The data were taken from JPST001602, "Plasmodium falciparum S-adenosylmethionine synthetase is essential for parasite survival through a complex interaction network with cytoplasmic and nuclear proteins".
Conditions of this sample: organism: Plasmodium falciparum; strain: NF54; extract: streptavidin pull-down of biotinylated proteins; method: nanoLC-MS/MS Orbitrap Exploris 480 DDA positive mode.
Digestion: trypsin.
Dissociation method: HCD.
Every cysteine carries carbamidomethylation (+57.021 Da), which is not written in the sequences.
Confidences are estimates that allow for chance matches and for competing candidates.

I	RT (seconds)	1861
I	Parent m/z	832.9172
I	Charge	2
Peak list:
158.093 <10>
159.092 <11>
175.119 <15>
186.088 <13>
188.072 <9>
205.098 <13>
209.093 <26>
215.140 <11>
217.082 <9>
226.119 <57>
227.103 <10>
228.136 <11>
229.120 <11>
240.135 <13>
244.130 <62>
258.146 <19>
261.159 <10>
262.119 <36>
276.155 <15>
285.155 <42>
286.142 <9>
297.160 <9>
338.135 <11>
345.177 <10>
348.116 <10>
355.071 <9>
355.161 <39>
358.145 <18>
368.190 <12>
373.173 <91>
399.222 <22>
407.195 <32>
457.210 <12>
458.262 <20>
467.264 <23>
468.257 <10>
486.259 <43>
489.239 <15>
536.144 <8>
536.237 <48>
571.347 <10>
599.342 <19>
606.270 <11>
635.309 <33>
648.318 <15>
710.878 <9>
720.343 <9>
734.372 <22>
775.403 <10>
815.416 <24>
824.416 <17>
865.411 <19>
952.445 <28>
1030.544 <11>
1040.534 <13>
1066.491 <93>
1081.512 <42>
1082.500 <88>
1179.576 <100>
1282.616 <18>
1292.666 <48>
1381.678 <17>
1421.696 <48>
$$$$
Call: DKEIINSMVVEMEK
Estimated probability: 0.99
Modified residues: none; Formula: C70H121N17O25S2; Precursor error: +2.3 ppm; Explained intensity: 60%; Backbone bonds with an ion: 12 of 13; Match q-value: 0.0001; Stretches of unproven order: E13-K14
Marked peaks: 276.16 (y2+); 407.20 (y3+); 536.24 (y4+); 635.31 (y5+); 734.37 (y6+); 865.41 (y7+); 952.45 (y8+); 1066.49 (y9+); 1179.58 (y10+); 1292.67 (y11+); 1421.70 (y12+); 775.40 (y13++); 244.13 (b2+); 373.17 (b3+); 486.26 (b4+); 599.34 (b5+); 1030.54 (b9+); 258.15 (y2-H2O+); 226.12 (b2-H2O+); 227.10 (b2-NH3+); 355.16 (b3-H2O+); 345.18 (a3+); 458.26 (a4+); 571.35 (a5+); 824.42 (precursor-NH3++); 228.14 (int IN); 229.12 (int VE)